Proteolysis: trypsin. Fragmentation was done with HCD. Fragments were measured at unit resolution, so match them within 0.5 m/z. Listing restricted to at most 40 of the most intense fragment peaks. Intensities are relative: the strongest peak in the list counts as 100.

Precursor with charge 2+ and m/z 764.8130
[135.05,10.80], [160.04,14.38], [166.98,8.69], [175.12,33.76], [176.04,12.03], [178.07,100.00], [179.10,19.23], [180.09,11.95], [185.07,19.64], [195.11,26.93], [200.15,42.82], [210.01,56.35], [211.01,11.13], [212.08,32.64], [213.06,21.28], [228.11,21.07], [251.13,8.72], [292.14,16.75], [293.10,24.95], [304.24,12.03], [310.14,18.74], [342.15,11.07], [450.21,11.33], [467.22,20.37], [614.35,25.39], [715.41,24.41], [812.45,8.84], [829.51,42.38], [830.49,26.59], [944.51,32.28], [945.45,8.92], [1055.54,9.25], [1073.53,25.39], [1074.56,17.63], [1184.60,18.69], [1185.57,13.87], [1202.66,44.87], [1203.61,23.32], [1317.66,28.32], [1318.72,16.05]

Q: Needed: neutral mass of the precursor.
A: 1527.611 Da, where the mass equals 2 times (m/z − 1.00728).

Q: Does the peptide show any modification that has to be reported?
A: The answer is no.

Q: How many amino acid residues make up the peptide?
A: Residue count: 12.

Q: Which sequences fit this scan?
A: NPDEEDNTFYER (0.99)

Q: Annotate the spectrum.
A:
  175.12 y1
  195.11 b2-NH3
  212.08 b2
  304.24 y2
  310.14 b3-NH3
  450.21 y3-NH3
  467.22 y3
  614.35 y4
  715.41 y5
  812.45 y6-NH3
  829.51 y6
  830.49 y6+i
  944.51 y7
  945.45 y7+i
  1055.54 y8-H2O
  1073.53 y8
  1074.56 y8+i
  1184.60 y9-H2O
  1185.57 y9-H2O+i
  1202.66 y9
  1203.61 y9+i
  1317.66 y10
  1318.72 y10+i

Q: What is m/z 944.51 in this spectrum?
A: m/z 944.51, ion y7, the last 7 residues (DNTFYER), charge 1+.

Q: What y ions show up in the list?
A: y1, y2, y3, y4, y5, y6, y7, y8, y9 and y10.

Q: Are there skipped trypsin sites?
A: There are none.